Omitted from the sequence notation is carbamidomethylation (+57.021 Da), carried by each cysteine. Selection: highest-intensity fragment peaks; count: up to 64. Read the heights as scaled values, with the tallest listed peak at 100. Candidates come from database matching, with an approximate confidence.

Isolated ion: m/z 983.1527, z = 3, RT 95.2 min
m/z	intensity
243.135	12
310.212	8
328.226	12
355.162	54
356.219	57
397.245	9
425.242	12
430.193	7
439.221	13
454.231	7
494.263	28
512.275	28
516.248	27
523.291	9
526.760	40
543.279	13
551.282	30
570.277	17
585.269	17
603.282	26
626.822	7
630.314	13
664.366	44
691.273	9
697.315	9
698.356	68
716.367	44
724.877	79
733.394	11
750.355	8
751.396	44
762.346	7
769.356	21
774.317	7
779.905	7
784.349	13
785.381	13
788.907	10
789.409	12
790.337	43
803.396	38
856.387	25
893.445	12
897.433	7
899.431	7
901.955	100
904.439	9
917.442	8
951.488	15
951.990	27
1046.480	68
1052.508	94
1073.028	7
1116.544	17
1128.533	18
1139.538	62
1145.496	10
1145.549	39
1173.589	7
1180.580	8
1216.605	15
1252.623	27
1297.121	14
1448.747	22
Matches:
1) (ac)-SLICSLSNEVPEQPVLSPVSGCIYEK	0.99
PTMs: acetylation on the N-terminus | Elemental formula: C128H207N31O44S2 | Backbone bonds with an ion: 17 of 25 | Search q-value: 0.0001 | Measured neutral mass: 2946.436 Da | Residues whose order the peaks leave open: S1-L2, P11-E12, P14-V15, P18-V19, G21-I23, Y24-K26
Matched peaks: 243.135: b2; 310.212: int. PVL; 328.226: a3; 355.162: int. PEQ; 356.219: b3; 397.245: int. PVLS; 430.193: int. SNEV; 439.221: y3; 454.231: int. VPEQ; 516.248: b4; 526.760: y9++; 551.282: int. PEQPV; 570.277: y10++; 585.269: b5-H2O; 603.282: b5; 626.822: y11++; 664.366: int. PEQPVL; 698.356: b6-H2O; 716.367: b6; 724.877: y13++; 769.356: y6; 779.905: y14-H2O++; 785.381: b7-H2O; 788.907: y14++; 789.409: y14++ isotope; 803.396: b7; 856.387: y7; 893.445: y16-NH3++; 899.431: b8-H2O; 901.955: y16++; 917.442: b8; 951.488: y17++; 951.990: y17++ isotope; 1046.480: b9; 1052.508: y9; 1073.028: y19++; 1116.544: y20++; 1128.533: b10-NH3; 1139.538: y10; 1145.549: b10; 1216.605: y22++; 1252.623: y11; 1448.747: y13

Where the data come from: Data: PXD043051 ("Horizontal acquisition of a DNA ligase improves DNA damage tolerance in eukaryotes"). This one is from Adineta vaga. Conditions of this sample: material: whole animal soluble protein extract. The peptides come from proteins digested with trypsin. The instrument used was timsTOF Pro.